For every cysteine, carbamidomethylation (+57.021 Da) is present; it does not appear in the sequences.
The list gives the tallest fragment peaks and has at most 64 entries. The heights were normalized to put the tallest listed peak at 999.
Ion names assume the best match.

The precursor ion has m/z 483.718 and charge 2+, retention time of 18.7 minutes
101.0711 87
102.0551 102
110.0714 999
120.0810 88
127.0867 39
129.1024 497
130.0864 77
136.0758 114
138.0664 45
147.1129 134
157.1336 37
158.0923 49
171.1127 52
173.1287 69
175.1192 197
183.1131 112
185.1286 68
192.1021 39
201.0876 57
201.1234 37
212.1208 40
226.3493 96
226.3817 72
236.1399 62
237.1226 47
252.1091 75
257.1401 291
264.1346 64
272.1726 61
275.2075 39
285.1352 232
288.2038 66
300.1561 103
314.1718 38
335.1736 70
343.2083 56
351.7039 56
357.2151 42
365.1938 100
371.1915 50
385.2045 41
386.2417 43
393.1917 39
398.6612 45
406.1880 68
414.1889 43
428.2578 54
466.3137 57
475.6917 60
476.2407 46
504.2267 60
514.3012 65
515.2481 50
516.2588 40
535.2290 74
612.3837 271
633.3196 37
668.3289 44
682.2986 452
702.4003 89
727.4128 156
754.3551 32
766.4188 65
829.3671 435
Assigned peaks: 102.0551 is immonium E, 110.0714 is immonium H, 120.0810 is immonium F, 158.0923 is y1-NH3, 175.1192 is y1, 201.0876 is internal-EA, 257.1401 is a2, 285.1352 is b2, 406.1880 is y3, 414.1889 is b3-H2O, 535.2290 is y4, 682.2986 is y5, 829.3671 is y6
Matches:
1. HFFEACR (high)
Mods: only the fixed ones | Molecular formula: C43H59N13O11S | Monoisotopic mass: 965.4178 Da | Cleavages seen: 5 of 6 | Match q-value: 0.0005 | Order taken from the database: A5-C6

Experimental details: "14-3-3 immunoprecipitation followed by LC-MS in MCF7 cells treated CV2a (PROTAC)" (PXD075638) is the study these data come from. Sample species: Homo sapiens. Recorded for this sample: strain: MCF7; material: cells; extract: pan-14-3-3 immunoprecipitation. Enzymatic digestion was performed using trypsin. Setup: Orbitrap Exploris 480, HCD.